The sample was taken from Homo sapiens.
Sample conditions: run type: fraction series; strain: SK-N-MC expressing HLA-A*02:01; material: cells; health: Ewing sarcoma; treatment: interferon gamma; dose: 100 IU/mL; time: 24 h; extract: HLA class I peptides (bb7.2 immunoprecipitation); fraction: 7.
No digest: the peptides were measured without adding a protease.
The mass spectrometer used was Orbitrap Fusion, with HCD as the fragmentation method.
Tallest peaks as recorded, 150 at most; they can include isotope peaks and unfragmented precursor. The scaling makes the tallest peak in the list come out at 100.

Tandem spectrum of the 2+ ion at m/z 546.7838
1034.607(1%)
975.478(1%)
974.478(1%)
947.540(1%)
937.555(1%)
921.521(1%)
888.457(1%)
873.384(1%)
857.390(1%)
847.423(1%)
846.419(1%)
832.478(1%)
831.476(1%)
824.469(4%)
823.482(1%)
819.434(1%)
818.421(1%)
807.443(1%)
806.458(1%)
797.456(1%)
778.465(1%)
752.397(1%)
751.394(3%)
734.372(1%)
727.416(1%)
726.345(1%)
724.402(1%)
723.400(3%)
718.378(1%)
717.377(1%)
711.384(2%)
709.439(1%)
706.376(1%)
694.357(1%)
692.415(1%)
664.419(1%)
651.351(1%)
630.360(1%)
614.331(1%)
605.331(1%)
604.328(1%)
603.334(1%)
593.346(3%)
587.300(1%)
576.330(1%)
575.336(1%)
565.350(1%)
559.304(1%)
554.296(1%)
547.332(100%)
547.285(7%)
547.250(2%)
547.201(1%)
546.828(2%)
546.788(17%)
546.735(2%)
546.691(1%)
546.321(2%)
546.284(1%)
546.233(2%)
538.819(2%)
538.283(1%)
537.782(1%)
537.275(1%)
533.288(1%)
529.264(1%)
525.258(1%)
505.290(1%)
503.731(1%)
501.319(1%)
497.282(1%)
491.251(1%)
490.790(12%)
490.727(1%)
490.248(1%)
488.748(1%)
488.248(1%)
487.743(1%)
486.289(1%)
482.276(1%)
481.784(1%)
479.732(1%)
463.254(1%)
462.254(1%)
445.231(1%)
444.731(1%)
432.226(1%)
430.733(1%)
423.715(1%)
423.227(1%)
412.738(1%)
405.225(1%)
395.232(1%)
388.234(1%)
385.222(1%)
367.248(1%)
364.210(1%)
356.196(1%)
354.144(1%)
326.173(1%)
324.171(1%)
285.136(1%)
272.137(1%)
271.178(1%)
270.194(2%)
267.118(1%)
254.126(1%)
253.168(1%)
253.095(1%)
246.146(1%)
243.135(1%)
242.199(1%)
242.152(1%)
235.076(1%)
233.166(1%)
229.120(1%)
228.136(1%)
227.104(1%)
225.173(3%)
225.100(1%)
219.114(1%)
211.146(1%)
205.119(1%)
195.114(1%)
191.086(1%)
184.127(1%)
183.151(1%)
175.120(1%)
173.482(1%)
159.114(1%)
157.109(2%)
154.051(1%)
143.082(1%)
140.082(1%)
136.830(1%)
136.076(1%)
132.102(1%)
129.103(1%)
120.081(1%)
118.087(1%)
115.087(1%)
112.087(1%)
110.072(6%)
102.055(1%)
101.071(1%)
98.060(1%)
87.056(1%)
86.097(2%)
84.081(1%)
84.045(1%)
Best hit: RTFQAFHSV
Confidence: 90%
Competing matches: none found
Modified residues: none
Molecular formula: C50H73N15O13
Precursor mass error: +1.7 ppm
Explained intensity: 19%
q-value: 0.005
Protein: ATP-dependent DNA helicase Q4 (RECQL4, O94761)
Neutral mass: 1091.553 Da
Ions assigned: imm. Q-NH3 (84.045), imm. Q (101.071), imm. H (110.072), imm. R-NH3 (112.087), y1 (118.087), imm. F (120.081), y2 (205.119), y3-H2O (324.171), b3 (405.225), b7^2 (444.731), b7^2 M+1 (445.231), b8-NH3^2 (479.732), b8^2 (488.248), b8^2 M+1 (488.748), a4 (505.290), b4 (533.288), parent-H2O^2 (537.782), parent-H2O^2 M+1 (538.283), parent^2 (546.788), a5 (576.330), b5-NH3 (587.300), b5 (604.328), b5 M+1 (605.331), a6 (723.400), a6 M+1 (724.402), b6-NH3 (734.372), b6 (751.394), b6 M+1 (752.397), b7 (888.457)
Apparently also in the isolation window: RLPPEVNRI, charge 2, m/z 547.33; its peaks: y1 (132.102), b2 (270.194), b3 (367.248), y4 (501.319), b5 (593.346), y5 (630.360), b6 (692.415), y6 (727.416), b7 (806.458), y7 (824.469), y8 (937.555)